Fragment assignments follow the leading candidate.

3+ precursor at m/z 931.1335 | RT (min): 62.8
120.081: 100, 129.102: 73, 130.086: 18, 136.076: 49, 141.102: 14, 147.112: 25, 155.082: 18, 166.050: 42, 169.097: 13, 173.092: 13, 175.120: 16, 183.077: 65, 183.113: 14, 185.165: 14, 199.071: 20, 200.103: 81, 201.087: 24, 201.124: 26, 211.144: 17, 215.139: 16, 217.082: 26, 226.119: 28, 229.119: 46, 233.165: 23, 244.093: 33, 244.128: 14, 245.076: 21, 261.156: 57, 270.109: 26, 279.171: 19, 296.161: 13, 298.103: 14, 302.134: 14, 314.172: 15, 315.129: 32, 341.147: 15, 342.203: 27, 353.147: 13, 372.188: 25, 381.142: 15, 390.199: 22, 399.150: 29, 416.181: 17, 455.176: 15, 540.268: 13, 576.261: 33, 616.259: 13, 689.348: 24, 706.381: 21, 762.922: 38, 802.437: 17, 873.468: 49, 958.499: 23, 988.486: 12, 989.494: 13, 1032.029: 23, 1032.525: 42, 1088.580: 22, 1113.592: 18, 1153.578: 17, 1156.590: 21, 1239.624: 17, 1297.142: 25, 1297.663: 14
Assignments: 120.081 [imm F], 129.102 [y1-H2O], 130.086 [y1-NH3], 141.102 [PA-CO internal], 147.112 [y1], 155.082 [TA-H2O internal], 169.097 [PA internal], 173.092 [TA internal], 183.077 [b2-NH3], 199.071 [DT-H2O internal], 200.103 [b2], 201.087 [AE internal], 211.144 [LP internal], 217.082 [DT internal], 244.093 [QD internal], 244.128 [y2-NH3], 245.076 [ED internal], 261.156 [y2], 296.161 [AEL-H2O internal], 298.103 [b3-NH3], 302.134 [TAE internal], 314.172 [AEL internal], 315.129 [b3], 372.188 [y3-H2O], 390.199 [y3], 399.150 [b4-NH3], 416.181 [b4], 576.261 [y5], 616.259 [b6], 689.348 [y6], 762.922 [y14²⁺], 802.437 [y7], 873.468 [y8], 958.499 [y17²⁺], 988.486 [y9], 989.494 [y9+i], 1032.029 [y18²⁺], 1032.525 [y18²⁺+i], 1088.580 [y19²⁺], 1156.590 [y11]
Ranked matches: {"AQDTAELFFEDVRLPAN(+0.98)ALLGEENK": "99%"}
PTMs: deamidation on N17 | Chemical formula: C123H191N31O43 | Monoisotopic mass: 2790.3712 Da | Backbone bonds with an ion: 16 of 24 | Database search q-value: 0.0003 | Species: Mus musculus | Precursor neutral mass: 2790.379 Da

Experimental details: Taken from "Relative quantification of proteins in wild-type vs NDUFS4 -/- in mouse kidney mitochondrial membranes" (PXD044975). In terms of species, the sample is from Mus musculus. Recorded for this sample: material: kidney mitochondrial membranes; genotype: wild type; health: healthy; time: age 4-5 weeks. Proteins were digested with trypsin. Fragment spectra were generated by HCD and measured on Q Exactive HF.